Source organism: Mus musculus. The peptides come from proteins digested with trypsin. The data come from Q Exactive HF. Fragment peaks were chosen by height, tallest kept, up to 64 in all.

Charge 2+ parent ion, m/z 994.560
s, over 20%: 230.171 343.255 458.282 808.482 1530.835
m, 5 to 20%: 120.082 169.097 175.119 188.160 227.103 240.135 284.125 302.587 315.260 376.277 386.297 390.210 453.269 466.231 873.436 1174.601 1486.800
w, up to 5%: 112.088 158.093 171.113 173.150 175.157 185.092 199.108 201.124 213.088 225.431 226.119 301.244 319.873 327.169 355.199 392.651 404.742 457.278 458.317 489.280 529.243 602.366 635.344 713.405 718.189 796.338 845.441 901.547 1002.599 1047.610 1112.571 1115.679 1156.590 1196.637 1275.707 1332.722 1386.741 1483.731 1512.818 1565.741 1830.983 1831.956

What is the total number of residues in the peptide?
A total of 17 residues.

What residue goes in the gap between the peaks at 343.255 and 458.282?
The spacing of 115.027 matches aspartate (D), whose residue mass is 115.027.

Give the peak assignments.
175.119	y(1) +R
390.210	y(4) +ASG
489.280	y(5) +V
602.366	y(6) +L
901.547	y(9) +SLV
1002.599	y(10) +T
1115.679	y(11) +L
1275.707	y(12) +C[+57.0215]
1332.722	y(13) +G
1530.835	y(15) +PT
343.255	b(1) +[+229.1629]-L
458.282	b(2) +D
713.405	b(5) +PTG
873.436	b(6) +C[+57.0215]
1174.601	b(9) +LTS
1386.741	b(11) +LV
158.093	y(1)-NH3
1512.818	y(15)-H2O
1156.590	b(9)-H2O
315.260	a(1)
845.441	a(6)
171.113	int VA
185.092	int DP-CO
199.108	int PT
201.124	int SL
213.088	int DP
529.243	int PTGC[+57.0215]L
112.088	imm. R-NH3
230.171	tag ion

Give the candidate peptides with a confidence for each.
[+229.1629]-LDPTGC[+57.0215]LTSLVLVASGR (prob. 0.99)

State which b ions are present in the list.
b1, b2, b5, b6, b9 and b11.

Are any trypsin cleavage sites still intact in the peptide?
Zero missed sites.

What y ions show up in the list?
y1, y4, y5, y6, y9, y10, y11, y12, y13 and y15.